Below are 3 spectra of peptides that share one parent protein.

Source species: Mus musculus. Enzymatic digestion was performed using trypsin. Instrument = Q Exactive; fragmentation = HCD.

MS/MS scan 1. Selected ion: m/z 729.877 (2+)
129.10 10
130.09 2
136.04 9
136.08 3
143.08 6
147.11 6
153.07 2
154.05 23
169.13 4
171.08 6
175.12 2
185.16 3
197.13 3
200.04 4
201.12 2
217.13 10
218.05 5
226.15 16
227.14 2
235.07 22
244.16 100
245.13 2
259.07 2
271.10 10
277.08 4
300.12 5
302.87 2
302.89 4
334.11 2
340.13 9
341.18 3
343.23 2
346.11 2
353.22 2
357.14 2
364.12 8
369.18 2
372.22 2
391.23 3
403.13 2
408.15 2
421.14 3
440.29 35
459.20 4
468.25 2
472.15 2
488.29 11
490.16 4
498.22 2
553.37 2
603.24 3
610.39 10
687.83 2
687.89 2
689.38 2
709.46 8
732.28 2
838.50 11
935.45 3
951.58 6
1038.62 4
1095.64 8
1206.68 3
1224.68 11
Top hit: SM[+15.9949]EGSIEVGIPVPK
Reliability: 99%
Peak assignments:
m/z 129.10: y1-H2O
m/z 130.09: y1-NH3
m/z 147.11: y1
m/z 169.13: internal PV-CO
m/z 171.08: b2-CH4SO
m/z 197.13: internal PV
m/z 201.12: internal SI
m/z 226.15: y2-H2O
m/z 227.14: y2-NH3
m/z 235.07: b2
m/z 244.16: y2
m/z 259.07: internal M[+15.9949]E-H2O
m/z 277.08: internal M[+15.9949]E
m/z 300.12: b3-CH4SO
m/z 334.11: internal M[+15.9949]EG
m/z 343.23: y3
m/z 346.11: b3-H2O
m/z 357.14: b4-CH4SO
m/z 364.12: b3
m/z 403.13: b4-H2O
m/z 421.14: b4
m/z 440.29: y4
m/z 490.16: b5-H2O
m/z 553.37: y5
m/z 603.24: b6-H2O
m/z 610.39: y6
m/z 709.46: y7
m/z 732.28: b7-H2O
m/z 838.50: y8
m/z 951.58: y9
m/z 1038.62: y10
m/z 1095.64: y11
m/z 1206.68: y12-H2O
m/z 1224.68: y12

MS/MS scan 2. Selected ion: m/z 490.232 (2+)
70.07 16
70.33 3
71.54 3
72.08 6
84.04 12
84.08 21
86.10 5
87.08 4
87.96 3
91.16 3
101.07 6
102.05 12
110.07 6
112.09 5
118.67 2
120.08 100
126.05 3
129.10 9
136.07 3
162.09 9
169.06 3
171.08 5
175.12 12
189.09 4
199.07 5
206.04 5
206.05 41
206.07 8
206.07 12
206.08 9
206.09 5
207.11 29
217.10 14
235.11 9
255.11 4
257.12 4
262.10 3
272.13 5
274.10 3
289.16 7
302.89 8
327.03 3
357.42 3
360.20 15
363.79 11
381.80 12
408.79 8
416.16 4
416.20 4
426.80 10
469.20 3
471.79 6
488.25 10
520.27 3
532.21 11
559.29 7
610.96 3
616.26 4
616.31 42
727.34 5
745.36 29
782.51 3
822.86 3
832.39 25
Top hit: FSEGAQANR
Reliability: 99%
Peak assignments:
m/z 84.04: immonium E-H2O
m/z 101.07: immonium Q
m/z 102.05: immonium E
m/z 112.09: immonium R-NH3
m/z 120.08: immonium F
m/z 175.12: y1
m/z 207.11: a2
m/z 217.10: b2-H2O
m/z 235.11: b2
m/z 257.12: internal GAQ
m/z 272.13: y2-NH3
m/z 274.10: internal SEG
m/z 289.16: y2
m/z 360.20: y3
m/z 488.25: y4
m/z 559.29: y5
m/z 616.31: y6
m/z 727.34: y7-H2O
m/z 745.36: y7
m/z 832.39: y8

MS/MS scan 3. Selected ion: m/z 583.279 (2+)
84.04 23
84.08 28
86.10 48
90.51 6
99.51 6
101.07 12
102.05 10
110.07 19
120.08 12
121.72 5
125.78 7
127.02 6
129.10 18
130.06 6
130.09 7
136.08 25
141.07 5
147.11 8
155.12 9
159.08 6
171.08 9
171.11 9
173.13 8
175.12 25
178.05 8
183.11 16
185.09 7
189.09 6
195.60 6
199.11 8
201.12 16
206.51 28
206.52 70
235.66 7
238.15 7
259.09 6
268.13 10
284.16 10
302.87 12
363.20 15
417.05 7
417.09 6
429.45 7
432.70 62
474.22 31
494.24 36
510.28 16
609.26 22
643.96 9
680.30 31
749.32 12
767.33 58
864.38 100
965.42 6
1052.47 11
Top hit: LSTPSADMSTR
Reliability: 99%
Peak assignments:
m/z 86.10: immonium L/I
m/z 141.07: internal SA-H2O
m/z 159.08: internal SA
m/z 171.08: internal ST-H2O
m/z 171.11: internal TP-CO
m/z 173.13: a2
m/z 175.12: y1
m/z 183.11: b2-H2O
m/z 185.09: internal PS
m/z 189.09: internal ST
m/z 199.11: internal TP
m/z 201.12: b2
m/z 284.16: b3-H2O
m/z 363.20: y3
m/z 432.70: y8^2
m/z 474.22: y9-H2O^2
m/z 494.24: y4
m/z 609.26: y5
m/z 680.30: y6
m/z 749.32: y7-H2O
m/z 767.33: y7
m/z 864.38: y8
m/z 965.42: y9
m/z 1052.47: y10

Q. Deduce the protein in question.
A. Methylcrotonoyl-CoA carboxylase subunit alpha, mitochondrial (Mccc1, Q99MR8).

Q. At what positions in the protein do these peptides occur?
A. LSTPSADMSTR (401-411), SMEGSIEVGIPVPK (618-631), FSEGAQANR (695-703).

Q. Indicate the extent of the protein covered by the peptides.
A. They cover 5% of the protein, 34 of its 717 residues.